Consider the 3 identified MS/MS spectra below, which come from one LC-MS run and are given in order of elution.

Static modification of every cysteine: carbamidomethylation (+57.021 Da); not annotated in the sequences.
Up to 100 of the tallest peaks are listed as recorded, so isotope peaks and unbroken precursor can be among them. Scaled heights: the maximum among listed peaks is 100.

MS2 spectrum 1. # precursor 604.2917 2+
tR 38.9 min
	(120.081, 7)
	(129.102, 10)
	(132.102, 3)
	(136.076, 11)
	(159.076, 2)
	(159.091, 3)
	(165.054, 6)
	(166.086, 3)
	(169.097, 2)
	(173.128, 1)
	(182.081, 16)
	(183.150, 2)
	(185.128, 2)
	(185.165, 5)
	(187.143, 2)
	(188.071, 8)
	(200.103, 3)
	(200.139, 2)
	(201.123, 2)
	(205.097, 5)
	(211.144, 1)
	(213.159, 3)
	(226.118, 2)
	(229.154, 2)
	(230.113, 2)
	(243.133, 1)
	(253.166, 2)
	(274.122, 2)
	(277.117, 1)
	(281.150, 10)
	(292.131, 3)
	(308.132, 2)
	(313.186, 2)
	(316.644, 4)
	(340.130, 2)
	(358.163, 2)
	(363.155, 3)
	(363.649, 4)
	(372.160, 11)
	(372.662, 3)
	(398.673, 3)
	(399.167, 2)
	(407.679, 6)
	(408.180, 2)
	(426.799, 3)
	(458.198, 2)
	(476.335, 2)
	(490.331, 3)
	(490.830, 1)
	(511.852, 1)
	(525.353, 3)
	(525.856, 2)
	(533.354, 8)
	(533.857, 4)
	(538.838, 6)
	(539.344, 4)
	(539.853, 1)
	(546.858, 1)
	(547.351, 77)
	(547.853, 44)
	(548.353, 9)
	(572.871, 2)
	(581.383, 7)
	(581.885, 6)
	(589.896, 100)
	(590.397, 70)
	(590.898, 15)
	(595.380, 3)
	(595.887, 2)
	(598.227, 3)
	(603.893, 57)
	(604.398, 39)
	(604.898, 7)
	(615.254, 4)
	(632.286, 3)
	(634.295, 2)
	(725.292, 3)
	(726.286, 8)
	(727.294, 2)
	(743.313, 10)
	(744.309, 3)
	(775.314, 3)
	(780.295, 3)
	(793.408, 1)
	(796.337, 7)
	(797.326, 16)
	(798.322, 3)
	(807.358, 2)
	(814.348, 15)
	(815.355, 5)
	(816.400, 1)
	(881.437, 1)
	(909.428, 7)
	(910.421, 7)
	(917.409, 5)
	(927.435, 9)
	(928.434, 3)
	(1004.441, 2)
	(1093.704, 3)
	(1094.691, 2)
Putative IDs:
1) QPMSGNQALVY: 0.99
Modified residues: none
Theoretical neutral mass: 1206.5703 Da
Mass error: -1.2 ppm
Bonds covered: 6 of 10
Order not fixed by the main ion series: Q1-P2, M3-N6
Ion assignments: 136.076 -> immonium Y, 182.081 -> y1, 226.118 -> b2, 281.150 -> y2, 313.186 -> internal QAL, 340.130 -> b3-NH3, 598.227 -> b6-NH3, 615.254 -> b6, 726.286 -> b7-NH3, 727.294 -> b7-NH3 13C, 743.313 -> b7, 796.337 -> b8-H2O, 797.326 -> b8-NH3, 798.322 -> b8-NH3 13C, 814.348 -> b8, 815.355 -> b8 13C, 909.428 -> b9-H2O, 927.435 -> b9, 928.434 -> b9 13C

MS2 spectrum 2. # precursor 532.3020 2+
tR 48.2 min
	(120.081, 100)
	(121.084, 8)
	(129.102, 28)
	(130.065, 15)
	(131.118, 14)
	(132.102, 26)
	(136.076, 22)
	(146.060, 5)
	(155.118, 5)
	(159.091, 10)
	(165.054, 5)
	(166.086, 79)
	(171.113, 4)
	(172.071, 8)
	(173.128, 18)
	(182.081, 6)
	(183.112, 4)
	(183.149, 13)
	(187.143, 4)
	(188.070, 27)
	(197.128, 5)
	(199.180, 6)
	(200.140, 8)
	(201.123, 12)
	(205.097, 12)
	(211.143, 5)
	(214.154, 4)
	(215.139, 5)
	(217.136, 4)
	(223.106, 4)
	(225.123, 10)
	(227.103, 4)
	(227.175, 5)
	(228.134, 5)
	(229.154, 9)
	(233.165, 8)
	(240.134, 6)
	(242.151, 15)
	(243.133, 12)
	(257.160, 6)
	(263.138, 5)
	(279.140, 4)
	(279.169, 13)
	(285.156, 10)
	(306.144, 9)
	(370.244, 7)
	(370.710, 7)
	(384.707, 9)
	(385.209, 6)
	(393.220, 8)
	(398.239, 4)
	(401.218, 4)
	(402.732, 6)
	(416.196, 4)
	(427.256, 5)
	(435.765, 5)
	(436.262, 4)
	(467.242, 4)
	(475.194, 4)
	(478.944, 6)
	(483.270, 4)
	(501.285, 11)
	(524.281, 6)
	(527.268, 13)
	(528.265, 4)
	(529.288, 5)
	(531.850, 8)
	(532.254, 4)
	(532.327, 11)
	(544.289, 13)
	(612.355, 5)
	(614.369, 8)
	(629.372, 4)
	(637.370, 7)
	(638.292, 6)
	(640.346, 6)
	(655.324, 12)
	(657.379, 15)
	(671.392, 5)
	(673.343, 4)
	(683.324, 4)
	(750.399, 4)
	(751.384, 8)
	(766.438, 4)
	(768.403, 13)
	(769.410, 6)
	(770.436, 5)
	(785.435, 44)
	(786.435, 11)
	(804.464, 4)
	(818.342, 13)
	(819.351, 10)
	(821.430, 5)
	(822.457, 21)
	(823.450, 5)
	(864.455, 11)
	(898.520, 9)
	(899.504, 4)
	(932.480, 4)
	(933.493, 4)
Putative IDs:
1) LQKMIGNIF: 0.95
Modified residues: none
Theoretical neutral mass: 1062.5896 Da
Mass error: -0.1 ppm
Bonds covered: 7 of 8
Order not fixed by the main ion series: L1-Q2
Ion assignments: 120.081 -> immonium F, 121.084 -> immonium F 13C, 166.086 -> y1, 214.154 -> a2, 225.123 -> b2-NH3, 242.151 -> b2, 279.169 -> y2, 285.156 -> internal IGN, 370.244 -> b3, 384.707 -> b7-NH3++, 385.209 -> b7-NH3++ 13C, 393.220 -> y3, 398.239 -> internal IGNI, 416.196 -> internal MIGN, 467.242 -> y8-NH3++, 483.270 -> b4-H2O, 501.285 -> b4, 614.369 -> b5, 671.392 -> b6, 768.403 -> b7-NH3, 769.410 -> b7-NH3 13C, 785.435 -> b7, 786.435 -> b7 13C, 822.457 -> y7, 898.520 -> b8

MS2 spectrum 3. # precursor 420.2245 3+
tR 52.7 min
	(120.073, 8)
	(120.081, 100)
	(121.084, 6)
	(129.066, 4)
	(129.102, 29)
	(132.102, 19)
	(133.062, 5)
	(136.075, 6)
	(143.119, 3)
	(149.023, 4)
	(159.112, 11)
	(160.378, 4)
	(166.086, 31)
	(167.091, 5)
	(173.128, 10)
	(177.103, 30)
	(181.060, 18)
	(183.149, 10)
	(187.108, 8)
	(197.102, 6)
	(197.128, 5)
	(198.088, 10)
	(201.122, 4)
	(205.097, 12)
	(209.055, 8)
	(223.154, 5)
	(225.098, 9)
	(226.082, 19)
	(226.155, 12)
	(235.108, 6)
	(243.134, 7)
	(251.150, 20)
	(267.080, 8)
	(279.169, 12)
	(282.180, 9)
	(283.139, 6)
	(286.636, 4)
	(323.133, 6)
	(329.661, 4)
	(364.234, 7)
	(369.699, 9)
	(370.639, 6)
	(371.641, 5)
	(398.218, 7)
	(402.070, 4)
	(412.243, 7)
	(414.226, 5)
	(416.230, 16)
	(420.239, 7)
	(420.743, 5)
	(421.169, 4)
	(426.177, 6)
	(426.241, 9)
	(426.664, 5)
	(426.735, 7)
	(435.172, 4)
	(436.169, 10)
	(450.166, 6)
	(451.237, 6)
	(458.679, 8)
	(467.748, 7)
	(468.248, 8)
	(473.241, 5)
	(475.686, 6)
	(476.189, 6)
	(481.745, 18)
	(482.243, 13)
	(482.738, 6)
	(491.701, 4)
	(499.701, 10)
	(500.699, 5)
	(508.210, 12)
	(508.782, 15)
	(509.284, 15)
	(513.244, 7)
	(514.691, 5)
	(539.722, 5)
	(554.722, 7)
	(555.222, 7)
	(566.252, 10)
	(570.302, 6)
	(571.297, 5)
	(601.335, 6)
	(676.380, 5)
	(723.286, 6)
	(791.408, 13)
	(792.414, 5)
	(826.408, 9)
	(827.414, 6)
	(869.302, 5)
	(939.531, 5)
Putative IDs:
1) QNPKDFLHLF: 0.99
Modified residues: none
Theoretical neutral mass: 1257.6506 Da
Mass error: +0.8 ppm
Bonds covered: 6 of 9
Order not fixed by the main ion series: Q1-N2, P3-K4, F6-L7
Ion assignments: 120.081 -> immonium F, 121.084 -> immonium F 13C, 166.086 -> y1, 167.091 -> y1 13C, 225.098 -> b2-H2O, 226.082 -> b2-NH3, 279.169 -> y2, 283.139 -> b5-H2O++, 323.133 -> b3-NH3, 364.234 -> internal LHL, 398.218 -> y3-H2O, 414.226 -> precursor-H2O+++, 416.230 -> y3, 481.745 -> b8-H2O++, 482.243 -> b8-H2O++ 13C, 508.782 -> y8++, 509.284 -> y8++ 13C, 513.244 -> internal DFLH, 566.252 -> b5-NH3, 601.335 -> internal PKDFL, 676.380 -> y5, 791.408 -> y6, 792.414 -> y6 13C, 826.408 -> b7-NH3, 827.414 -> b7-NH3 13C

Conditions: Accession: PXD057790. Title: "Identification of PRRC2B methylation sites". The material is from Homo sapiens. Recorded for this sample: strain: HEK 293T; extract: chymotrypsin digest. Peptides were generated by digestion with chymotrypsin. For these measurements the instrument was Q Exactive and fragmentation was done by HCD.